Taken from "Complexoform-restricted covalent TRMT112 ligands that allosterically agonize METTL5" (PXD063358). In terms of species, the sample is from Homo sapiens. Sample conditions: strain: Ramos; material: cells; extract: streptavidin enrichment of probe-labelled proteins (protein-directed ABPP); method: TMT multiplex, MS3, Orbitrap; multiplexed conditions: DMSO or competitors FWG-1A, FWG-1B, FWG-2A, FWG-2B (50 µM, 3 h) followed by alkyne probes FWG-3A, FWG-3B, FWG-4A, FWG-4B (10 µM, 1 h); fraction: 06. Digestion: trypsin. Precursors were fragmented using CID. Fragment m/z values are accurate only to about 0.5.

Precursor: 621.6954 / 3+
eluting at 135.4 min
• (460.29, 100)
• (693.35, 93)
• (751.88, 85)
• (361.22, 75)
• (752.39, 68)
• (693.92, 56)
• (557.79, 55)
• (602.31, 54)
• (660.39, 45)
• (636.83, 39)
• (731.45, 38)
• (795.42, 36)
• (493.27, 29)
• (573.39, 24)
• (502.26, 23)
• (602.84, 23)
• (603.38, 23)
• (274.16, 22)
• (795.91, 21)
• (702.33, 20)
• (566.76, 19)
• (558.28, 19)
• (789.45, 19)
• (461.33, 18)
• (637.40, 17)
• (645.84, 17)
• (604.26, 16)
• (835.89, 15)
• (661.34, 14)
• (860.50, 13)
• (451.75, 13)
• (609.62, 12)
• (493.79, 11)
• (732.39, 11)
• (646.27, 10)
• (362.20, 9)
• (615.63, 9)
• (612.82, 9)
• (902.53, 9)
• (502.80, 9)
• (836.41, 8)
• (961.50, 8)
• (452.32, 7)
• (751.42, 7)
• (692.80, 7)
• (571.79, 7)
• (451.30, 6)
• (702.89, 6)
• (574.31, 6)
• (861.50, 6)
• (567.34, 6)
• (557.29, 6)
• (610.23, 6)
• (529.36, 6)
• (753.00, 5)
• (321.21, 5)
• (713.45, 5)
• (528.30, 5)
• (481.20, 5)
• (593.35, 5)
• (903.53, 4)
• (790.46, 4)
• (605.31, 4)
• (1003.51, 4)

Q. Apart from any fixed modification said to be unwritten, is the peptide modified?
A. Modified: yes (a TMTpro tag on the N-terminus).

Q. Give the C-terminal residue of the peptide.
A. It is arginine (R).

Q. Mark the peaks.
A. 274.16 [y2 +VR] | 361.22 [y3 +S] | 460.29 [y4 +V] | 573.39 [y5 +L] | 731.45 [y7 +AS] | 860.50 [y8 +E] | 961.50 [y9 +T] | 481.20 [y9²⁺] | 789.45 [b4] | 902.53 [b5 +L] | 1003.51 [b6 +T] | 566.76 [b7²⁺ +E] | 645.84 [b9²⁺ +AS] | 702.33 [b10²⁺ +L] | 751.88 [b11²⁺ +V] | 795.42 [b12²⁺ +S] | 713.45 [y7-H2O] | 557.79 [b7-H2O²⁺] | 636.83 [b9-H2O²⁺] | 693.35 [b10-H2O²⁺] | 602.31 [y11²⁺ or b8²⁺] | 660.39 [y6 or b3] | 362.20 [y3 13C] | 461.33 [y4 13C] | 574.31 [y5 13C] | 732.39 [y7 13C] | 790.46 [b4 13C] | 861.50 [y8 13C] | 903.53 [b5 13C]

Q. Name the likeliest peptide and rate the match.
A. (tmtpro)-ELIELTEASLVSVR
Reliability: very high
Other candidates: none found

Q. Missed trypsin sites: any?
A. The peptide contains none.

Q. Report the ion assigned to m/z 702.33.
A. At m/z 702.33: b10²⁺, corresponding to the first 10 residues (ELIELTEASL), charge 2+.

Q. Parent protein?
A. Zinc finger CCCH-type with G patch domain-containing protein (ZGPAT, Q8N5A5), residues 45 to 58.